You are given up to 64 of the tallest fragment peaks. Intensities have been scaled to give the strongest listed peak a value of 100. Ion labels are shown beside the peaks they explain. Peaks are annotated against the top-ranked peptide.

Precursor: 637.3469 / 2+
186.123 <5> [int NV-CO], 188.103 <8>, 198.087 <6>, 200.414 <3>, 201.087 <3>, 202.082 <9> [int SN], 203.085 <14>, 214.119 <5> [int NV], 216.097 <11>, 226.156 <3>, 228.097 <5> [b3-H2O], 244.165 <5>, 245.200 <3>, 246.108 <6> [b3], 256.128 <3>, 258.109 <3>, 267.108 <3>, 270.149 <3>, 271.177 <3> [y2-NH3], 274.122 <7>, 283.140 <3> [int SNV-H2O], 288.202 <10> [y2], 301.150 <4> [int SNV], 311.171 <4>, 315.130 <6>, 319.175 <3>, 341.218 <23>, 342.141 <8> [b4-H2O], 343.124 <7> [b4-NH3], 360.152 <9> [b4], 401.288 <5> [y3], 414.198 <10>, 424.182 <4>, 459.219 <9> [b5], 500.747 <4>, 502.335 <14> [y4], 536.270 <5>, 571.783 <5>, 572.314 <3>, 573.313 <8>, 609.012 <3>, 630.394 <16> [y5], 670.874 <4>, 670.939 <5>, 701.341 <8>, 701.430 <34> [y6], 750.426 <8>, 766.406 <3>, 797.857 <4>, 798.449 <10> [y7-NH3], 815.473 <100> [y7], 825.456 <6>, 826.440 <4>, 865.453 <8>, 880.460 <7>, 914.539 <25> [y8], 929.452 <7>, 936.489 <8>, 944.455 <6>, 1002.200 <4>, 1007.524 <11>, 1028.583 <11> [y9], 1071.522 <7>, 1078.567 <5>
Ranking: {"TGSNVNAQTILR": "99%"}
Bonds covered: 8 of 11
From protein: 4-hydroxy-tetrahydrodipicolinate synthase (dapA, Q8KC06)
Position in protein: 143-154
Taxon: Chlorobaculum tepidum
Residues the ladder does not order: T1-S3, L11-R12

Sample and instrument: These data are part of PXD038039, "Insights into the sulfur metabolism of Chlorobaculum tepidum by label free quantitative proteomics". Organism(s): Chlorobaculum tepidum TLS. Sample details: material: whole cell lysate; time: 40 hours post incubation. Peptides were generated by digestion with trypsin. Fragmentation mode: HCD.